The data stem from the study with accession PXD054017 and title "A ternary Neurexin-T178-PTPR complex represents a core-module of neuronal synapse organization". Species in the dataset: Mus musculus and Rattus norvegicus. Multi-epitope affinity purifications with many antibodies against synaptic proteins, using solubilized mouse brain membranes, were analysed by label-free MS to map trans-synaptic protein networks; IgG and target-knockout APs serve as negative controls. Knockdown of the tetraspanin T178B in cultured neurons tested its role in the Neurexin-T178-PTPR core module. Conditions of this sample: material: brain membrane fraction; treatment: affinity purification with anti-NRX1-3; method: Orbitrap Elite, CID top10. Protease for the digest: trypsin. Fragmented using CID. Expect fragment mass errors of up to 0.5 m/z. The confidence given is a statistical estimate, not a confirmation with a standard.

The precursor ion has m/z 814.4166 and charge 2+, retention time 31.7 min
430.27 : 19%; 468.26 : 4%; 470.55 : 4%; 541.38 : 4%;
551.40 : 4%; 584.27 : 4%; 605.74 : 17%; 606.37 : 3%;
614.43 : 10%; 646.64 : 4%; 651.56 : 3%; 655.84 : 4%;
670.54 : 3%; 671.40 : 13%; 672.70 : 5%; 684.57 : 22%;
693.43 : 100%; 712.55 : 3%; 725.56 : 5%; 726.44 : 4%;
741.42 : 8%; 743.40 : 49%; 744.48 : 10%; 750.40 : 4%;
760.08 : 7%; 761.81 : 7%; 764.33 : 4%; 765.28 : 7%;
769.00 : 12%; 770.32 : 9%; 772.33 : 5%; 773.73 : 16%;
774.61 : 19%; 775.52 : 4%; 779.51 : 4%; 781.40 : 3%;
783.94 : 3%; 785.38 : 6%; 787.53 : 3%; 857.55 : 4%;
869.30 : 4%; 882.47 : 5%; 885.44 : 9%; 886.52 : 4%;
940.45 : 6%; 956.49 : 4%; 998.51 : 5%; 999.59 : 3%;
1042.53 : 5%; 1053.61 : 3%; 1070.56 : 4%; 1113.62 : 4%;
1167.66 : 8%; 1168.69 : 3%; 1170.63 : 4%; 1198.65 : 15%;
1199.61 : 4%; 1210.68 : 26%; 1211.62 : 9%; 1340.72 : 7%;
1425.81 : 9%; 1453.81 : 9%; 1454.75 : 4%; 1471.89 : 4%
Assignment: LEGTPAC(cam)RPSEAALR
Confidence in the match: very high
Runners-up: none close
Modifications: carbamidomethylation on C7 | Precursor error: +2.4 ppm | Backbone bonds with an ion: 6 of 14 | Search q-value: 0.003 | Observed mass: 1626.819 Da
Fragment assignments:
693.43 y13++
743.40 y7
1210.68 y11-NH3
684.57 y13-H2O++
430.27 y4
1198.65 b11
744.48 y7 13C
614.43 y11++
885.44 b8
1425.81 a14
1453.81 b14
1211.62 y11-NH3 13C
1340.72 b13
1042.53 y9-NH3
882.47 y8-NH3
1454.75 b14 13C
1199.61 b11 13C
1170.63 a11
1113.62 y10-NH3
551.40 b6-H2O
886.52 b8 13C